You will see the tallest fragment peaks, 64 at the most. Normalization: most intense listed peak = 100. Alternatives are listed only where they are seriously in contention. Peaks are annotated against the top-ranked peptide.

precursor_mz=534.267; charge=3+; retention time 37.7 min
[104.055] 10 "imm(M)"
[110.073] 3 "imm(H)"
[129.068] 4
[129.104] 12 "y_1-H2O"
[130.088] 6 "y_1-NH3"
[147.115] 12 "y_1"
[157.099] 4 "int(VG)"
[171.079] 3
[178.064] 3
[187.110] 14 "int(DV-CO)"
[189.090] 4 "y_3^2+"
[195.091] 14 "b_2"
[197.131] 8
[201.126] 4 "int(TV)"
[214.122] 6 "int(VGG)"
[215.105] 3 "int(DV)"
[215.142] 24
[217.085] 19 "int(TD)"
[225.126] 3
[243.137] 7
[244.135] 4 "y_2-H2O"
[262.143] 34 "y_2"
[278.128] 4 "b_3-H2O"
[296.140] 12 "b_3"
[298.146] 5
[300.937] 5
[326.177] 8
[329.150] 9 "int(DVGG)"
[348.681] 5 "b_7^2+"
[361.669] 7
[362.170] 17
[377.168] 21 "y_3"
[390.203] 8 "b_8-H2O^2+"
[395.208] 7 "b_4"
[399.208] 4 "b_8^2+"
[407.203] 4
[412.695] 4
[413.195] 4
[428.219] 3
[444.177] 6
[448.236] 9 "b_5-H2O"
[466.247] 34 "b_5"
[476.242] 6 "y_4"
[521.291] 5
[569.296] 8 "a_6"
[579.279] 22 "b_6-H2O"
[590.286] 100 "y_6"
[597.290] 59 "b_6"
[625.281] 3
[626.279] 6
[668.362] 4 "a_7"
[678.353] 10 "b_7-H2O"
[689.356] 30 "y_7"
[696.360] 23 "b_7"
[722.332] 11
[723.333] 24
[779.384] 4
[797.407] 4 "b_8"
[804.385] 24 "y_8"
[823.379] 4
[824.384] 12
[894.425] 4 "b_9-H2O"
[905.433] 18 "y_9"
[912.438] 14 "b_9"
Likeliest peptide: GHTVAMVTDVGGVDDK
ID confidence: secure
Calculated monoisotopic mass: 1599.7563 Da
Explained intensity: 76%
Cleavages seen: 13 of 15
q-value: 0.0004
Protein match: BMP family ABC transporter substrate-binding protein (CKN69_12515, A0A2R8A1H4)
Position in protein: 38-53
Species: Carnobacterium divergens
Precursor neutral mass: 1599.779 Da
Stretches of unproven order: G1-H2
Apparently also in the isolation window: EITPSMMEK (2+), giving b_2 243.14, y_3 407.20, y_5 625.28, y_6 722.33, y_7 823.38

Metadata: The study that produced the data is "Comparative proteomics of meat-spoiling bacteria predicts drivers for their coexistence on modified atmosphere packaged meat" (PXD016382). Sample details: material: bacterial cells; medium: meat simulation medium; time: exponential growth phase. Cleaved with trypsin. Run on Q Exactive HF-X, fragmented with HCD.